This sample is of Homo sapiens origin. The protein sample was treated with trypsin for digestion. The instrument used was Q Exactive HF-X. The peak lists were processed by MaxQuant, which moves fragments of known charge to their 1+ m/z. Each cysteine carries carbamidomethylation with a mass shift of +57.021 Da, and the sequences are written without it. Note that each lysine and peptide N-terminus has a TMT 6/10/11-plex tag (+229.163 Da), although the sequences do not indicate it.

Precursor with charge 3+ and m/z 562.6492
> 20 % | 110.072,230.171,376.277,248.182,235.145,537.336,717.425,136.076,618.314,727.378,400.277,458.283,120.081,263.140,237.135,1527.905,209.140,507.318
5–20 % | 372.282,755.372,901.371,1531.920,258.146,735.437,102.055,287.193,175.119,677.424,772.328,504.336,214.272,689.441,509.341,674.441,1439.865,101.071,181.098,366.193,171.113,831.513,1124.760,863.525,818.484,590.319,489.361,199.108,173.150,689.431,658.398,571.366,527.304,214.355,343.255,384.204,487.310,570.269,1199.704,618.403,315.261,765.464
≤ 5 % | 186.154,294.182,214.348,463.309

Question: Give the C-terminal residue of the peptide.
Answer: Lysine, K.

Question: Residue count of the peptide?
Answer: 10 amino acid residues.

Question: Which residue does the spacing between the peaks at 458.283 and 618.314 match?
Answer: The spacing comes out at 160.031. That corresponds to cysteine (C) with carbamidomethylation, residue mass 160.031.

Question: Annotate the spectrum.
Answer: y1 +K 376.277 | y2 +L 489.361 | y3 +E 618.403 | y4 +A 689.441 | y5 +E 818.484 | b2 +EV 458.283 | b3 +C 618.314 | b4 +H 755.372 | a3 590.319 | a4 727.378 | immonium E 102.055 | immonium H 110.072 | whole tag 230.171

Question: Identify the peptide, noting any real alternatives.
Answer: EVCHLEAELK (confident)

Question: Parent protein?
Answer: Centromere protein F (CENPF, P49454), residues 501 to 510.

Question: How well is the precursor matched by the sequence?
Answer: Computed m/z 562.6481, giving +2.0 ppm error.